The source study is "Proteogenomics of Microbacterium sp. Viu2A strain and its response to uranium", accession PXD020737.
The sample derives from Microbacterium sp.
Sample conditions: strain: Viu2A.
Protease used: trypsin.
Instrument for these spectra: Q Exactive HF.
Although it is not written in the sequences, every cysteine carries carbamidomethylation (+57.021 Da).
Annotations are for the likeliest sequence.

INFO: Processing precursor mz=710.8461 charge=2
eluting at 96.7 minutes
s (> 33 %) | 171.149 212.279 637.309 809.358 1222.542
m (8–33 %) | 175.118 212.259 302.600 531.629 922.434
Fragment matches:
175.118 y1
637.309 y4
809.358 y6
922.434 y7
1222.542 y10
171.149 a2
Candidate sequences:
- VVGDQLGDWFER, 90%
Modifications: none; Mass error: -0.4 ppm; Matched intensity: 74%; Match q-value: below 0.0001; Source protein: DNA gyrase subunit B (gyrB, A0AAJ5VBE1); Protein positions: 401-412